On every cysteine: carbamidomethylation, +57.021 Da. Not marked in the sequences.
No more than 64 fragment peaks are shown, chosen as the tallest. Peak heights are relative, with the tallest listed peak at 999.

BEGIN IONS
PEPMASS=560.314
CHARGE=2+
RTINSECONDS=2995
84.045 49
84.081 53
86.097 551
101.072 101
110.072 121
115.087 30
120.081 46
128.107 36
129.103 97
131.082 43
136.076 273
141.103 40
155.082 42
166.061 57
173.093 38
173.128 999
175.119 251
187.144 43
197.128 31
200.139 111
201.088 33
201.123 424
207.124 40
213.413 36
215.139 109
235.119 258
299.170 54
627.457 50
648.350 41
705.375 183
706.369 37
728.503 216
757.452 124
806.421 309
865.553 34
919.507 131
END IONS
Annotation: y1+ +R 175.119 | y6+ 648.350 | y7+ +G 705.375 | y8+ +T 806.421 | y9+ +I 919.507 | b2+ +TV 201.123 | a2+ 173.128 | IT-CO internal 187.144 | IT-H2O internal 197.128 | IT internal 215.139 | imm. L/I 86.097
Plausible peptides:
- TVITGGVSMVR (near certain, 99%)
Formula: C47H86N14O15S; Monoisotopic mass: 1118.6118 Da; Backbone bonds with an ion: 5 of 10; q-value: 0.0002

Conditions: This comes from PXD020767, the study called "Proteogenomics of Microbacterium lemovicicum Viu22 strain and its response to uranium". The material is from Microbacterium sp. LEw-1055. The sample: strain: Viu22. Protease for the digest: trypsin. The experiment used Q Exactive HF as its mass spectrometer.